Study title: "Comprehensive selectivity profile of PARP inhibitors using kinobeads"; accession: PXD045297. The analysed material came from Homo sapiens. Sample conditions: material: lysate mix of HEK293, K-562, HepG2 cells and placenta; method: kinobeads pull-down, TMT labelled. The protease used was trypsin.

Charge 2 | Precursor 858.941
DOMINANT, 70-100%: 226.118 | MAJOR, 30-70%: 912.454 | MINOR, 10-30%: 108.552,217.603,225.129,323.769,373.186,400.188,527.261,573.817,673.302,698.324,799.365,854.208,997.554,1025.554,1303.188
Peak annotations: {"b2+": 527.261, "b4+": 698.324, "b5+": 799.365, "b6+": 912.454, "b7+": 1025.554, "int PQF": 373.186}
Candidate: (tmt)-C(cam)HGNTLLPQFLGM [0.85]
Molecular formula: C73[13C]4H122N19[15N]O20S2 | Theoretical neutral mass: 1715.8690 Da | Matched intensity: 35% | Precursor neutral mass: 1715.867 Da | Cleavage: one end was not made by the enzyme | Order taken from the database: C1-H2, G3-N4, P8-M13